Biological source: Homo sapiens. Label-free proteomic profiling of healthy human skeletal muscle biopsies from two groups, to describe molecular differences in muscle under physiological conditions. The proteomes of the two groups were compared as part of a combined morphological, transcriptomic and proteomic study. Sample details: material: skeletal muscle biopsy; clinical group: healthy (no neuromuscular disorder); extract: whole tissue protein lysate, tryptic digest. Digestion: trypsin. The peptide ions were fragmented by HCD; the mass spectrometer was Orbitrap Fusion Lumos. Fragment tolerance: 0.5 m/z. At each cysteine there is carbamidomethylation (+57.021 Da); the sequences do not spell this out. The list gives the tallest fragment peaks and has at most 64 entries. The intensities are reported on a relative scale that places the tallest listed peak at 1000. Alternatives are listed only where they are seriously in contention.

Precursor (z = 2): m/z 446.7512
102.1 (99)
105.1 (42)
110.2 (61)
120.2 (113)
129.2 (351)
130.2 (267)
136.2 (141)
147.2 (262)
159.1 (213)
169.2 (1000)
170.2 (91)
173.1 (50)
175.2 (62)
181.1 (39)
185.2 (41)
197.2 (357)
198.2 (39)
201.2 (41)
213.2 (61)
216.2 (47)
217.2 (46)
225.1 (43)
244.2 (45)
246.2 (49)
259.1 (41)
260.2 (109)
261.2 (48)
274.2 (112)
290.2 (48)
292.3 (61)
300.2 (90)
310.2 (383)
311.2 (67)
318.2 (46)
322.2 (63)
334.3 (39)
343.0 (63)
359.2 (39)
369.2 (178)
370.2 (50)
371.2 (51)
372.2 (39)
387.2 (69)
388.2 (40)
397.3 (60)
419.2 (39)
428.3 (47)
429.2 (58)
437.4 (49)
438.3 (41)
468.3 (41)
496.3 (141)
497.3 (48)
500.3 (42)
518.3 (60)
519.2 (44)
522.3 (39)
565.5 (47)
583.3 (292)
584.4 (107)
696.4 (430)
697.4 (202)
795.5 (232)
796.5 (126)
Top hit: PVISWYK (99%)
PTMs: none | Matched intensity: 59% | Bond coverage: 5 of 6 | Precursor neutral mass: 891.488 Da | Residues the ladder does not order: W5-Y6
What each peak is:
129.2	y1-H2O+
136.2	Imm-Y
147.2	y1+
159.1	Imm-W
169.2	a2+
197.2	b2+
310.2	y2+ or b3+
397.3	b4+
496.3	y3+
497.3	y3+ isotope
583.3	y4+
584.4	y4+ isotope
696.4	y5+
697.4	y5+ isotope
795.5	y6+
796.5	y6+ isotope